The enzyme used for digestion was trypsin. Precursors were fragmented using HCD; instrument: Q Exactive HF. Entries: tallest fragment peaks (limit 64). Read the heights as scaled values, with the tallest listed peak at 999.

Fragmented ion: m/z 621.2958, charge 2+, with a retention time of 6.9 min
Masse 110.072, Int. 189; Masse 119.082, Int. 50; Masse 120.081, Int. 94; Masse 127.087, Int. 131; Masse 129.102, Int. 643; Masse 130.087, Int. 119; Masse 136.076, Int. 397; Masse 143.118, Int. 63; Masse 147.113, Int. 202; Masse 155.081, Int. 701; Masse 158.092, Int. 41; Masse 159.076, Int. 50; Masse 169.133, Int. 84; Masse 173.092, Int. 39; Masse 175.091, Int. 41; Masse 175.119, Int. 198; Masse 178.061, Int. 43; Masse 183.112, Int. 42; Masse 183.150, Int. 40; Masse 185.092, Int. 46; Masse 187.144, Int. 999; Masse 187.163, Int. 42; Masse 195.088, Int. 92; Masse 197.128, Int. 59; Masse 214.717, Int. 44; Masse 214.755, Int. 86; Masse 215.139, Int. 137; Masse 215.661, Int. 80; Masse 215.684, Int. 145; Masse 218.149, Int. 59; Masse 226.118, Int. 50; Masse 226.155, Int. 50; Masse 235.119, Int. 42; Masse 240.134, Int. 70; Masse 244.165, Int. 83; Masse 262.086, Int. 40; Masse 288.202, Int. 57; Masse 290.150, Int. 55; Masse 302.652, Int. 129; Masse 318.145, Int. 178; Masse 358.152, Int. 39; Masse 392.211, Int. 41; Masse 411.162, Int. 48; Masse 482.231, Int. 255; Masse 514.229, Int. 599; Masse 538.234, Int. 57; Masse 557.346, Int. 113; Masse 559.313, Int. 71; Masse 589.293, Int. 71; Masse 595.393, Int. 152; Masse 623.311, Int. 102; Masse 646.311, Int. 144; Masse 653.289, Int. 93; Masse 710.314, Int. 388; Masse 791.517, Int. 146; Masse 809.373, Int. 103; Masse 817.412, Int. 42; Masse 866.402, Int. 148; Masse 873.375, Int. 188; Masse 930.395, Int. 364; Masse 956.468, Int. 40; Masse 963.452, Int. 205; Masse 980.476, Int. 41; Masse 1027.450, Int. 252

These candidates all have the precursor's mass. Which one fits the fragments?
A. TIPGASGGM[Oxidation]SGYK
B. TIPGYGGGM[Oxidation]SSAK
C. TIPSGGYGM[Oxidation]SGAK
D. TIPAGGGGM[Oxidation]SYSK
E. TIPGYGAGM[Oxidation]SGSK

B. b and y ions that find a matching peak: 7 for A, 12 for B, 6 for C, 5 for D and 9 for E.

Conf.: 99%
Assigned peaks: y1 at 147.113, y2 at 218.149, y4 at 392.211, y7 at 653.289, y8 at 710.314, y9 at 873.375, y10 at 930.395, y11 at 1027.450, y11^2 at 514.229, b2 at 215.139, b6 at 589.293, b7 at 646.311, y1-H2O at 129.102, y1-NH3 at 130.087, y7-H2O^2 at 318.145, y9-CH4SO at 809.373, y10-CH4SO at 866.402, y11-CH4SO at 963.452, y11-CH4SO^2 at 482.231, b2-H2O at 197.128, a2 at 187.144, internal-PG-CO at 127.087, internal-PG at 155.081, internal-SA at 159.076, internal-GGM[Oxidation] at 262.086, imm. Y at 136.076